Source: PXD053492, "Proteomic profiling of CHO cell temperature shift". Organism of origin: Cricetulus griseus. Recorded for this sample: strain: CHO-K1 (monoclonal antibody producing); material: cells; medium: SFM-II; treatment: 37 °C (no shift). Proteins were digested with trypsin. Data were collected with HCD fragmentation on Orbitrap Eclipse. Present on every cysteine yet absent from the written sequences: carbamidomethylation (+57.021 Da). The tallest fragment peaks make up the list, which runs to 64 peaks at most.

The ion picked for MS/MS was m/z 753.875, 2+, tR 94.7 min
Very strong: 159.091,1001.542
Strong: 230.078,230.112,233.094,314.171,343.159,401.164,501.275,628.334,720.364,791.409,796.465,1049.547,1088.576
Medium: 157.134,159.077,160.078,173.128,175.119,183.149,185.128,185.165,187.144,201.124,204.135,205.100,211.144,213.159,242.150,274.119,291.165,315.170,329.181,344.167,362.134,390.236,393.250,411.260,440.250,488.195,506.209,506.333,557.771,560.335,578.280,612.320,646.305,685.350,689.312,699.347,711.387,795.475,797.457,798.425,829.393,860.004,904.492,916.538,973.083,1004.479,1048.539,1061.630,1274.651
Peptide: MTWSPLACGIVSGK
Reliability: 99%
Modifications: only the fixed ones; Elemental formula: C66H107N17O19S2; Theoretical neutral mass: 1505.7371 Da; Backbone bonds with an ion: 10 of 13; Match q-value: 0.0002; Neutral mass: 1505.735 Da; Cleavage: one end was not made by the enzyme
Fragment assignments:
- internal LA-CO, 157.13
- immonium W, 159.09
- internal PL-CO, 183.15
- internal LA, 185.13
- internal IV-CO, 185.17
- y2, 204.14
- a2, 205.10
- internal PL, 211.14
- internal IV, 213.16
- b2, 233.09
- internal WS, 274.12
- y3, 291.17
- y4, 390.24
- b3-H2O, 401.16
- b4-H2O, 488.20
- y10 2+, 501.28
- b4, 506.21
- y6, 560.34
- y7, 720.36
- y8, 791.41
- y9, 904.49
- y10, 1001.54
- y11, 1088.58
- y12, 1274.65